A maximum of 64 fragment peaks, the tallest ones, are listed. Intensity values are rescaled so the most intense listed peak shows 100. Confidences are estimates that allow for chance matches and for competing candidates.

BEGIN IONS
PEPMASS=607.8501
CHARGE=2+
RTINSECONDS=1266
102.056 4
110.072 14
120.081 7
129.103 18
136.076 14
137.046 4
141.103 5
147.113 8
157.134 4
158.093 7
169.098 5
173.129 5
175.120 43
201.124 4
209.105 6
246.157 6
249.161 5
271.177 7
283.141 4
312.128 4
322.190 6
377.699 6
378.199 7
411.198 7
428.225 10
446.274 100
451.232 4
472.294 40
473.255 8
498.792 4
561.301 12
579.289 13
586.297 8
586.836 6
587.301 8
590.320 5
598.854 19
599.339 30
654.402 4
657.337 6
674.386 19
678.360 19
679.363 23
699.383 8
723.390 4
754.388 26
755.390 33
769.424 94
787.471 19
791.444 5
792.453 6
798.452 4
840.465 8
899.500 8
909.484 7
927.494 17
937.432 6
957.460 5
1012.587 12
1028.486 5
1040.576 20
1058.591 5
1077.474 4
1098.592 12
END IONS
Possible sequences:
1. VGDRILDASLR 99%
Chemical formula: C51H91N17O17
Precursor mass error: +6.4 ppm
Backbone bonds with an ion: 9 of 10
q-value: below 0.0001
From protein: ATP synthase subunit delta (atpH, Q72E01)
Protein positions: 159-169
Measured neutral mass: 1213.686 Da
Order not shown by the fragments: V1-G2
Fragment matches: 175.120 = y1, 446.274 = y4, 561.301 = y5, 674.386 = y6, 787.471 = y7, 472.294 = y8 2+, 1058.591 = y9, 428.225 = b4, 654.402 = b6, 769.424 = b7, 840.465 = b8, 927.494 = b9, 1040.576 = b10, 158.093 = y1-NH3, 271.177 = y2-NH3, 1098.592 = y10-NH3, 411.198 = b4-NH3, 909.484 = b9-H2O, 129.103 = a2, 899.500 = a9, 1012.587 = a10, 599.339 = precursor-NH3 2+, 173.129 = int SL-CO, 201.124 = int SL
Probably co-isolated: AHLEQVLASDPANPEAR, charge 3, m/z 606.65; its peaks: 209.105 = b2, 246.157 = y2, 322.190 = b3, 451.232 = b4, 579.289 = b5, 586.297 = y5, 657.337 = y6, 678.360 = b6, 754.388 = y7, 791.444 = b7

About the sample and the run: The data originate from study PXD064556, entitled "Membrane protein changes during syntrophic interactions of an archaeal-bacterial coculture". The study covers Nitratidesulfovibrio vulgaris str. Hildenborough and Methanococcus maripaludis S2. Recorded for this sample: material: whole cells; medium: CCMA medium, anaerobic, 37 °C; time: stationary phase. Cleavage enzyme: trypsin. How were the spectra acquired? On Orbitrap Exploris 480, using HCD.